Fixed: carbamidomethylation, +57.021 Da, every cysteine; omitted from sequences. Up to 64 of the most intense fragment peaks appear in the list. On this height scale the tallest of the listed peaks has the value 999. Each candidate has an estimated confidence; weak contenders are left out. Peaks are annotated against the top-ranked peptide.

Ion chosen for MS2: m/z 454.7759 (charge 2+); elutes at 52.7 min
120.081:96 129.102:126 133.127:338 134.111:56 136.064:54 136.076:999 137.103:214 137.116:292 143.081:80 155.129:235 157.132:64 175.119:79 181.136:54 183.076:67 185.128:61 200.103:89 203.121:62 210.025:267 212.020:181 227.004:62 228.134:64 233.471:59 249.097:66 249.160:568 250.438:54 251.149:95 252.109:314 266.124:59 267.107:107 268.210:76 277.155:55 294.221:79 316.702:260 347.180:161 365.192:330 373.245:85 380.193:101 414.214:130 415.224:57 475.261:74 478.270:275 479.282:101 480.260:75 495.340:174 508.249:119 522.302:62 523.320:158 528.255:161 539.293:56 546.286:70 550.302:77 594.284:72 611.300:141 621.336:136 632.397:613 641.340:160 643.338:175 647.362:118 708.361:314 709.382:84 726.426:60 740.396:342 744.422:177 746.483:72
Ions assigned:
  155.129 y1
  268.210 y2
  495.340 y4
  632.397 y5
  316.702 y5²⁺
  373.245 y6²⁺
  277.155 b2
  414.214 b3
  528.255 b4
  641.340 b5
  137.116 y1-H2O
  249.160 a2
  365.192 int(IHN)
  136.076 Imm-Y
Top candidate: YIHNLLK(+8)
How sure: very high, 99%
Competing matches: none close
Chemical formula: C37[13C]6H69N9[15N]2O10; Explained intensity: 41%; Bond coverage: 6 of 6

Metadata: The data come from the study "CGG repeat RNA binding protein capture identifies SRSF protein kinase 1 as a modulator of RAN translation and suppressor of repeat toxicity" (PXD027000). In terms of species, the sample is from Homo sapiens. Triplex SILAC HEK293T, PP7-tagged RNA baits captured with PCP-3xFLAG on M2 FLAG beads; on-bead DTT reduction and trypsin digestion; 50 cm PepMap C18 nano-LC, 180 min gradient; Orbitrap Fusion. Conditions of this sample: strain: HEK293T; material: cells; extract: FLAG pull-down of PP7-tagged RNA. Protease: trypsin. Data were collected with HCD fragmentation on Orbitrap Fusion.